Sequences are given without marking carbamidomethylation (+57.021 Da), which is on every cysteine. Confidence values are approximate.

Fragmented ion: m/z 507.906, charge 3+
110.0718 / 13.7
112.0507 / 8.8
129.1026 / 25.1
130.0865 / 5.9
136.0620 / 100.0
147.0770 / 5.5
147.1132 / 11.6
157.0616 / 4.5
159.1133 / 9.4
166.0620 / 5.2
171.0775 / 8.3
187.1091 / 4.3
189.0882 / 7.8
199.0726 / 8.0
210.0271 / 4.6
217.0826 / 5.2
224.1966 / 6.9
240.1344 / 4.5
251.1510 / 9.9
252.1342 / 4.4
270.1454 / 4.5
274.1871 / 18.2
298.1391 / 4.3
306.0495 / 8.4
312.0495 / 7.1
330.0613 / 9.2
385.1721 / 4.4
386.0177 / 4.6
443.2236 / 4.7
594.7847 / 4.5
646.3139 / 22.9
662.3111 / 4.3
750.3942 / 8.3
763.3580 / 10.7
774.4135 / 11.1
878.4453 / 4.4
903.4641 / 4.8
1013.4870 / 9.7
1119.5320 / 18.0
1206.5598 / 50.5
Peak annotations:
- y1, 147.1132
- y6, 646.3139
- y7, 774.4135
- y8, 903.4641
- y10, 1119.5320
- y11, 1206.5598
- b2, 217.0826
- y1-H2O, 129.1026
- y1-NH3, 130.0865
- y8-H2O²⁺, 443.2236
- y11-H2O²⁺, 594.7847
- b2-H2O, 199.0726
- b3-H2O, 298.1391
- b4-H2O, 385.1721
- a2, 189.0882
Sequence: ESVSSEEKAENNAK [confident]
Modified residues: none; Formula: C60H100N18O28; Matched intensity: 40%; Protein match: Lon protease homolog, mitochondrial (PIM1, P36775); Residues: 857-870; Protein's organism: Saccharomyces cerevisiae; Observed mass: 1520.696 Da; Residues whose order the peaks leave open: E1-S2, S5-E6, A9-A13

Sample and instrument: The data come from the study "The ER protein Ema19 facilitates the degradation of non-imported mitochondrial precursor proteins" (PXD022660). Organisms in this study: Chlamydomonas reinhardtii and Saccharomyces cerevisiae. The sample: material: cell lysate; medium: full medium with 2% glucose; extract: GFP-Trap co-immunoprecipitation, on-bead tryptic digest. Digestion was done with trypsin. Instrument = Q Exactive HF. Fragments with a clear isotope pattern were recalculated as singly charged ions.